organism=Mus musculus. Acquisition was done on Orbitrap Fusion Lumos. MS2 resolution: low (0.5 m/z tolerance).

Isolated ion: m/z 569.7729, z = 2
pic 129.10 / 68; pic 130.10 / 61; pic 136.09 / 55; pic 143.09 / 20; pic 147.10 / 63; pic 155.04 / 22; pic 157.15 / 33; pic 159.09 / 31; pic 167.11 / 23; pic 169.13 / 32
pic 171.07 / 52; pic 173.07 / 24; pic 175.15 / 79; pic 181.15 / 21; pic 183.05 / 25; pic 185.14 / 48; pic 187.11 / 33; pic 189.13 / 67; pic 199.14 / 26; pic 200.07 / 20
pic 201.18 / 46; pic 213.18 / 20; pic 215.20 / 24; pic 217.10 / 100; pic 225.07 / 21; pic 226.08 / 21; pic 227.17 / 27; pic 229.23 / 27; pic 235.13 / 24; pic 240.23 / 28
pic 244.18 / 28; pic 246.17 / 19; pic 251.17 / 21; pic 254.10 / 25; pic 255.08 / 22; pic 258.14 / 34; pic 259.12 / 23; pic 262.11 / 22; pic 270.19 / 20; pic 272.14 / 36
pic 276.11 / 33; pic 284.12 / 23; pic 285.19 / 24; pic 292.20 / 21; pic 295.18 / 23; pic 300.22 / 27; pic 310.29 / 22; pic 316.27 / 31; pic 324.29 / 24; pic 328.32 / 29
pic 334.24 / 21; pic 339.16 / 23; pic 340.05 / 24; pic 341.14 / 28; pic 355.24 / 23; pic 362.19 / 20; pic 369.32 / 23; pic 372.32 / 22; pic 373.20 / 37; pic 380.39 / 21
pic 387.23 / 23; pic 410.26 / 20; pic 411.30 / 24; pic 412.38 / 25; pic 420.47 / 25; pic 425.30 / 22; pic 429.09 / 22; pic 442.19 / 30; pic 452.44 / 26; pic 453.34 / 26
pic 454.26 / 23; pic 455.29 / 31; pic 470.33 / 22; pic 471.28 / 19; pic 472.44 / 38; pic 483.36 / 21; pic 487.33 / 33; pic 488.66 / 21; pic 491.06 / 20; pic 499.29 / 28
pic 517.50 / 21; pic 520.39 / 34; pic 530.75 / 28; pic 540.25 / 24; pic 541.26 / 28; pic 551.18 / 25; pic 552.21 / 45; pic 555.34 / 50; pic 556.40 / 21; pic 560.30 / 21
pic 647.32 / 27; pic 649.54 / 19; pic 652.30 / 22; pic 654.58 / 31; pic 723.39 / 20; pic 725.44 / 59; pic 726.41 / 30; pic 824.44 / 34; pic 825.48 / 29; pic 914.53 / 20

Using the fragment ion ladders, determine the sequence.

Precursor m/z = 569.7729, charge = 2+, neutral mass = 1137.531 Da.

y ions in order from the C-terminus, measured from water plus a proton (19.018):
y1 147.10: +128.08 = K/Q
y2 276.11: +129.01 = E
y3 373.20: +97.09 = P
y? 540.25: +167.05 = a gap of unknown composition
Interval from the last y ion to the full peptide (MH+): 598.29 = a gap of unknown composition

b series | from N-terminus | start H+ (1.007):
b2 217.10: +216.09 = a mass that would fit C + L/I, or D + T, or E + S
b3 316.27: +99.17 = V
b4 387.23: +70.96 = A

Given the precursor mass, the b ion at 387.23 and the y ion at 540.25 break bonds that are 212.07 apart: a mass that would fit D + P, or L/I + V

So far the sequence reads {216.09}VA{212.07}{167.05}PE(K/Q), with masses in place of the unread parts.

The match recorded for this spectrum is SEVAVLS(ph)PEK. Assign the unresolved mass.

The gap of 216.09 is SE, calculated 216.075.
The gap of 212.07 is VL, calculated 212.152.
The gap of 167.05 is S(ph), calculated 166.998.
Calculated mass 1137.532 Da; observed 1137.531 Da.

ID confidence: 99%
Peak assignments:
y1-H2O: 129.10
y1: 147.10
a2: 189.13
b2-H2O: 199.14
b2: 217.10
y2: 276.11
b3: 316.27
y3: 373.20
b4: 387.23
y4-H3PO4: 442.19
precursor-H3PO4 2+: 520.39
y4: 540.25
y5-H3PO4: 555.34
y5-H3PO4 13C: 556.40
y7-H3PO4: 725.44
y7-H3PO4 13C: 726.41
y8-H3PO4: 824.44